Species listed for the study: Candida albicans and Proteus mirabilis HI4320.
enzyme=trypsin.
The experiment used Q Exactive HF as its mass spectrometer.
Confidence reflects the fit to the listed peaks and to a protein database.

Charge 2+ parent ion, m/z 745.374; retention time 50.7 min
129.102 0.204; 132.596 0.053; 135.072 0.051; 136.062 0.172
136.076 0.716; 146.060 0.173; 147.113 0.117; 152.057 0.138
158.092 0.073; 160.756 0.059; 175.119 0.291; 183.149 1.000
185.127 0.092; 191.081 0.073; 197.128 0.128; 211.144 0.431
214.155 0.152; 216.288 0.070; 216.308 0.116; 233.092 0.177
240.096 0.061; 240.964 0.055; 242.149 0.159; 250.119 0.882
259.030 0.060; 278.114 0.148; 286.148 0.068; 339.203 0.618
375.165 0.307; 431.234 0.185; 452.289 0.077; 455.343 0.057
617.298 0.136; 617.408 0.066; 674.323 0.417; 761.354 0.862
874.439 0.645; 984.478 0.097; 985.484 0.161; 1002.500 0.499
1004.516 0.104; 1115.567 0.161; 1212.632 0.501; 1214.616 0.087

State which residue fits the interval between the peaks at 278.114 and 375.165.
The separation is 97.051, consistent with proline (P) at residue mass 97.053.

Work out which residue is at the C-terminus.
R = arginine.

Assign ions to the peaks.
175.119  y1 +R
431.234  y3 +QQ
617.298  y5 +GE
674.323  y6 +G
761.354  y7 +S
874.439  y8 +L
1002.500  y9 +Q
1115.567  y10 +I
1212.632  y11 +P
278.114  b2 +NY
375.165  b3 +P
158.092  y1-NH3
286.148  y2-NH3
984.478  y9-H2O
985.484  y9-NH3
250.119  a2
183.149  internal PI-CO
211.144  internal PI
214.155  internal IQ-CO
242.149  internal IQ
339.203  internal PIQ
452.289  internal PIQL
136.076  Y immonium

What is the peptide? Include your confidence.
NYPIQLSGGEQQR
ID confidence: 0.99